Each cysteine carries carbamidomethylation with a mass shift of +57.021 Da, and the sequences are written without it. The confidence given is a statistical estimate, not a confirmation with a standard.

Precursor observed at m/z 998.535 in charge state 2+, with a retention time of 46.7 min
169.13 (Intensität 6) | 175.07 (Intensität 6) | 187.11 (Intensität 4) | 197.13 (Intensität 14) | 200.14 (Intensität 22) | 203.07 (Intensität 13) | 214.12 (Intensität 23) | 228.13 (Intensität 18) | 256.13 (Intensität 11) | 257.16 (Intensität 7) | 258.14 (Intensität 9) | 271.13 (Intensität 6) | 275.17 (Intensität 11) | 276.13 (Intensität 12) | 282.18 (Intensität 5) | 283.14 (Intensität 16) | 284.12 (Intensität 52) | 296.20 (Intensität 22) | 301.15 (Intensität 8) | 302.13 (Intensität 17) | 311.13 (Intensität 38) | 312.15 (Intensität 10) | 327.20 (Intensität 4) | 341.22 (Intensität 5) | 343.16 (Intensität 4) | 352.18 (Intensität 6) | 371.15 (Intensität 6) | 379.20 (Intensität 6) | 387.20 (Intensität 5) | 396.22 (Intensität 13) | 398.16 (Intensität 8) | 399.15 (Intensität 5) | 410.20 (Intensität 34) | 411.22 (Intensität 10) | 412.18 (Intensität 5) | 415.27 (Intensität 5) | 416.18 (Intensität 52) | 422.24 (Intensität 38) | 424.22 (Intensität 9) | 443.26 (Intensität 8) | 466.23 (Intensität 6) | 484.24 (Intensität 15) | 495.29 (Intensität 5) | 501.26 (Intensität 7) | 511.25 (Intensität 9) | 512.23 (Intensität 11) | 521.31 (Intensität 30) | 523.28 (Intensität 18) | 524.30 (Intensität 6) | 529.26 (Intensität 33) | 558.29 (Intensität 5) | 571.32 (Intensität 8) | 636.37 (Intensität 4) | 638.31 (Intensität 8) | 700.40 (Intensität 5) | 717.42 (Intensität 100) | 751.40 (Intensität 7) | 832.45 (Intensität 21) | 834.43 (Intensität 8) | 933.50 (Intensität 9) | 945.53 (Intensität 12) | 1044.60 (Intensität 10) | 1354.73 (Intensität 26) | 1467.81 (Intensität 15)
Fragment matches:
y2 275.17
y3 422.24
y4 521.31
y6 717.42
y7 832.45
y8 945.53
y9 1044.60
y13 1354.73
y14 1467.81
b2 203.07
b3 302.13
b4 416.18
b5 529.26
y2-H2O 257.16
y2-NH3 258.14
y6-NH3 700.40
b3-H2O 284.12
b4-H2O 398.16
b4-NH3 399.15
b5-H2O 511.25
b5-NH3 512.23
a2 175.07
a5 501.26
internal-PV-CO 169.13
internal-SV 187.11
internal-PV 197.13
internal-NI-CO 200.14
internal-VN 214.12
internal-NI 228.13
internal-FQ 276.13
internal-SVN-H2O 283.14
internal-PVV 296.20
internal-SVN 301.15
internal-GN(-17.03)GV 311.13
internal-DPV 312.15
internal-VNI 327.20
internal-NII 341.22
internal-DPVV 411.22
internal-PVVF 443.26
internal-PVVFQ 571.32
Peptide candidates: {"DSVNIIGN(-17.03)GVVIDPVVFQK": "moderate"}
Measured neutral mass: 1995.055 Da

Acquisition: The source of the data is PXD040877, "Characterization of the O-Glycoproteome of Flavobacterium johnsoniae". This sample is of Flavobacterium johnsoniae UW101 origin. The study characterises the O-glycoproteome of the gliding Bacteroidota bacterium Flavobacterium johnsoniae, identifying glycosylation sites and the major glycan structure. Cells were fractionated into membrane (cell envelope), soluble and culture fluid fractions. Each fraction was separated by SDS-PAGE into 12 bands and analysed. Conditions of this sample: strain: UW101; material: soluble fraction; extract: SDS-PAGE gel bands, trypsin digest. The protease used was trypsin. The spectra were recorded on Orbitrap Fusion Lumos.